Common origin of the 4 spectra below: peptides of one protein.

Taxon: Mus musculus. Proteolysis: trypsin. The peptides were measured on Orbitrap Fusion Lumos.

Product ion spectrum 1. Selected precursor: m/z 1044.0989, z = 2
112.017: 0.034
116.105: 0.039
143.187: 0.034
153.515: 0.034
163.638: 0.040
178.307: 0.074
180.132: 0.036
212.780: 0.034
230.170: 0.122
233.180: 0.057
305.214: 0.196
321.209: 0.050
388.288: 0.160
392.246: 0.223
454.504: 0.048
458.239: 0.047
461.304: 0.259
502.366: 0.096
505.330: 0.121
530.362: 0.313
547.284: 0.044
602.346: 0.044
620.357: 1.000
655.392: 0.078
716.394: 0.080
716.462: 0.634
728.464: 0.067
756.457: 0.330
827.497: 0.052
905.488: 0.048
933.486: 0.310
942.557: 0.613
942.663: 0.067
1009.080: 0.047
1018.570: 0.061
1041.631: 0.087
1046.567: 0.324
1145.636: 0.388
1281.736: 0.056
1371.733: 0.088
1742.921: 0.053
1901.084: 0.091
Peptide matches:
1. (+304.21)-SIDPSEIVPEPK(+304.21)PA (99%)
Fragment assignments: 620.357 b3, 716.462 y4, 942.557 y6, 1145.636 b8, 756.457 int PEPK(+304.21), 1046.567 b7, 530.362 int PK(+304.21), 933.486 b6, 392.246 b1, 305.214 whole tag, 505.330 b2, 502.366 int PK(+304.21)-CO, 1901.084 b12, 1371.733 b10, 1041.631 y7, 1018.570 a7, 827.497 y5-H2O, 905.488 a6, 602.346 b3-H2O

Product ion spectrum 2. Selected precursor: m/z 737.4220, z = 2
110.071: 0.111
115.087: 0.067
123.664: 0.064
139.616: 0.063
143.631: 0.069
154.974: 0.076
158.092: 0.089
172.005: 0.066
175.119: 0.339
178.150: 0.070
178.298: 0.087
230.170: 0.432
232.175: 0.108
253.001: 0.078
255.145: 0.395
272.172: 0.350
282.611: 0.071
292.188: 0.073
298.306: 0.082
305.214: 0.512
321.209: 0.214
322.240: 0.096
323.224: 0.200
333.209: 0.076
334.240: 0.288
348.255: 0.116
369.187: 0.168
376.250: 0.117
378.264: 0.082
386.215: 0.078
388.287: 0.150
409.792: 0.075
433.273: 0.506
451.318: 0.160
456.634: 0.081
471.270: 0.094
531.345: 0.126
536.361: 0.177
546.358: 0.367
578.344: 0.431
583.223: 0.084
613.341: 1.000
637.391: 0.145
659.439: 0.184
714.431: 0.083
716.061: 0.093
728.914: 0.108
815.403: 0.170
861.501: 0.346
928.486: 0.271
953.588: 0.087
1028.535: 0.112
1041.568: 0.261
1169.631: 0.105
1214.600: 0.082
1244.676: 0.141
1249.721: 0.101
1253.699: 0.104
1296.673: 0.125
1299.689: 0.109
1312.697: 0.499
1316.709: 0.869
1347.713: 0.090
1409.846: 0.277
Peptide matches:
1. (+304.21)-QIISN(+0.98)LNNPR (99%)
Fragment assignments: 613.341 y5, 305.214 whole tag, 433.273 b1, 255.145 y2-NH3, 546.358 b2, 272.172 y2, 861.501 b5, 175.119 y1, 928.486 y8, 1041.568 y9, 659.439 b3, 815.403 y7, 369.187 y3-NH3, 728.914 p-NH3^2, 158.092 y1-NH3, 386.215 y3

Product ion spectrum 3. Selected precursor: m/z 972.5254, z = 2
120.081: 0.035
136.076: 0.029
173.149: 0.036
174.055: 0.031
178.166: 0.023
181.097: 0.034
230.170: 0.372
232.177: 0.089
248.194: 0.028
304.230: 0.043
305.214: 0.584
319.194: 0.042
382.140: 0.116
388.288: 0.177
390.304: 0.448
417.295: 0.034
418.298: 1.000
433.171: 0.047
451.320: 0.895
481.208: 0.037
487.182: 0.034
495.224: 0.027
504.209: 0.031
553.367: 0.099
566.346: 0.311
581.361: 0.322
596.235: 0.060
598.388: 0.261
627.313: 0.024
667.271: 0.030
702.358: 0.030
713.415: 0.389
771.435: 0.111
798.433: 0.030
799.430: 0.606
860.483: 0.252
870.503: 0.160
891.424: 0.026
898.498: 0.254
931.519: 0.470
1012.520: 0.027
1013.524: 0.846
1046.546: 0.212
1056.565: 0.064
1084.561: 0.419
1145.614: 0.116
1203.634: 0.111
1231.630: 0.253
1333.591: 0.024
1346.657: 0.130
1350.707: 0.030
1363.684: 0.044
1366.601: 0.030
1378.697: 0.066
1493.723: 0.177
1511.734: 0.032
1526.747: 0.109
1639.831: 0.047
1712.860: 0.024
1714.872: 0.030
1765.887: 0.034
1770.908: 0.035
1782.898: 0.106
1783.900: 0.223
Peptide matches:
1. (+304.21)-LYW(+31.99)VDAFFDK(+304.21) (90%)
Fragment assignments: 418.298 b1, 451.320 y1, 1013.524 b5, 799.430 b3, 305.214 whole tag, 931.519 y5, 390.304 a1, 1084.561 b6, 713.415 y3, 581.361 b2, 566.346 y2, 898.498 b4, 1231.630 b7, 860.483 y4, 1046.546 y6, 1493.723 b9, 870.503 a4, 1346.657 y8-NH3, 382.140 int YW(+31.99), 1145.614 y7, 1203.634 a7, 771.435 a3, 1526.747 y9, 553.367 a2, 1378.697 b8, 1056.565 a6, 596.235 int YW(+31.99)VD, 433.171 int W(+31.99)VD, 1363.684 y8, 481.208 int YW(+31.99)V, 120.081 immonium F, 504.209 int W(+31.99)VDA, 1350.707 a8, 136.076 immonium Y

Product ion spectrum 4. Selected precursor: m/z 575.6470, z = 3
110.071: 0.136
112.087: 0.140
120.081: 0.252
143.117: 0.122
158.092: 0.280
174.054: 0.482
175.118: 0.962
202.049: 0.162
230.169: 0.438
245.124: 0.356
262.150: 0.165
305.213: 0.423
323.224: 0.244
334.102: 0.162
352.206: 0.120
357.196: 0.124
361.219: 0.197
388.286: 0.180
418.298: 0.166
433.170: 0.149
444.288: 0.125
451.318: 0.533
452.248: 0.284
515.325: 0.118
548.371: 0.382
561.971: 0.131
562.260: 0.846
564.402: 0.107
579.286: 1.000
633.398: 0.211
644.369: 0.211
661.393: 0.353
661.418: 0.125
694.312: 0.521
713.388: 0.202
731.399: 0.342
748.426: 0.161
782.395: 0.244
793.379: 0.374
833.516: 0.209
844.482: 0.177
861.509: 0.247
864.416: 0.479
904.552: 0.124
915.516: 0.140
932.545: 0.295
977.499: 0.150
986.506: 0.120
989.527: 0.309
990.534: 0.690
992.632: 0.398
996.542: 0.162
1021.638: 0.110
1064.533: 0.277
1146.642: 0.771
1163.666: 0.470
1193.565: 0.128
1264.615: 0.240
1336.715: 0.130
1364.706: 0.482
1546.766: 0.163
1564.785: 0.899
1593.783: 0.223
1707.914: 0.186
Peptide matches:
1. (+304.21)-RAESLAVDW(+31.99)VSR (90%)
Fragment assignments: 579.286 y4, 175.118 y1, 562.260 y4-NH3, 1146.642 b8, 694.312 y5, 1364.706 b9, 864.416 y7, 305.213 whole tag, 793.379 y6, 245.124 y2-NH3, 661.393 b3, 731.399 b4-NH3, 932.545 b6, 158.092 y1-NH3, 1064.533 y9, 861.509 b5, 1264.615 y11, 633.398 a3, 644.369 b3-NH3, 833.516 a5, 361.219 y3, 844.482 b5-NH3, 262.150 y2, 334.102 int DW(+31.99), 748.426 b4, 977.499 y8, 433.170 int VDW(+31.99), 915.516 b6-NH3, 112.087 immonium R-NH3, 1336.715 a9, 1193.565 y10, 904.552 a6, 515.325 b2-NH3

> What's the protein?
Low-density lipoprotein receptor-related protein 2 (Lrp2, A2ARV4).